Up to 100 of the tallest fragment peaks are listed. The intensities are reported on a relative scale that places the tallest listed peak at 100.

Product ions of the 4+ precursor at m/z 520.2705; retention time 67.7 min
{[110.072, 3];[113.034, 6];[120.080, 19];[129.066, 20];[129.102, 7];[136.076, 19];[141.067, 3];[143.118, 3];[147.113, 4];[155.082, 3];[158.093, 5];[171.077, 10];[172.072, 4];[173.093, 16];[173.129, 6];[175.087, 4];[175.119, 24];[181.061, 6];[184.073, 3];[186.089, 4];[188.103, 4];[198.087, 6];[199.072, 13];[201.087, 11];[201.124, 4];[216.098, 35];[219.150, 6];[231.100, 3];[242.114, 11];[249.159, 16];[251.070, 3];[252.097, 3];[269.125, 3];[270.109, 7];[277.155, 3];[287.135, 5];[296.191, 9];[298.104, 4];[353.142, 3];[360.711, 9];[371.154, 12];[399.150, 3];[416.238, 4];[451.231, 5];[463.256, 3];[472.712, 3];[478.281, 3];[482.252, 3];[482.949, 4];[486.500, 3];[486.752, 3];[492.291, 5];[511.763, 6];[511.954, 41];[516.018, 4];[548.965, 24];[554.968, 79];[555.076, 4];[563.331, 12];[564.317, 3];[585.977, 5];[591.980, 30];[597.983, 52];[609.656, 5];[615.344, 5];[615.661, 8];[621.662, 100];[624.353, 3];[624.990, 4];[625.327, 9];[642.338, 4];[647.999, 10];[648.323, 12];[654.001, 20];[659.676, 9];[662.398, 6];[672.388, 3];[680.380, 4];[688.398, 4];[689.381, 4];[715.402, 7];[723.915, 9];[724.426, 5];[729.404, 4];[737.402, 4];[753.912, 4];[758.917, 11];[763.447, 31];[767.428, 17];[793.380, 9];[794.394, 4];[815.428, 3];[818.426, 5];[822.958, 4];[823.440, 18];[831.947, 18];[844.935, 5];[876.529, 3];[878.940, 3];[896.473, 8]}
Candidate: TNAEESSLQRLEELFRR
Confidence in the match: high
Chemical formula: C87H144N28O31
Precursor mass error: -1.1 ppm
Cleavages seen: 10 of 16
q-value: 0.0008
From protein: DCN1-like protein 3 (Dcun1d3, Q8K0V2)
Position in protein: 81-97
Measured neutral mass: 2077.053 Da
What each peak is:
120.080  imm. F
158.093  y1-NH3
173.093  internal AE-CO
173.129  internal SL-CO
175.119  y1
186.089  internal NA
188.103  a2
198.087  b2-H2O
199.072  b2-NH3
201.087  internal AE
201.124  internal SL
216.098  b2
269.125  b3-H2O
270.109  b3-NH3
287.135  b3
296.191  y4²⁺
360.711  y5²⁺
399.150  b4-NH3
416.238  y9³⁺
482.949  y11³⁺
511.954  y12³⁺
516.018  precursor-NH3⁴⁺
554.968  y13³⁺
597.983  y14³⁺
615.344  y9-NH3²⁺
621.662  y15³⁺
659.676  y16³⁺
715.402  y11-NH3²⁺
723.915  y11²⁺
758.917  y12-NH3²⁺
767.428  y12²⁺
823.440  y13-NH3²⁺
831.947  y13²⁺
896.473  y14²⁺

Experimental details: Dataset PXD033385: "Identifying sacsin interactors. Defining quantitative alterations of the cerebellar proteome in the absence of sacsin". Species listed for the study: Homo sapiens and Mus musculus. Recorded for this sample: strain: C57BL/6; material: cerebellum; genotype: wild type; extract: whole tissue lysate (8 M urea); method: Orbitrap Exploris 480. Cleavage enzyme: trypsin. Fragmentation technique: HCD.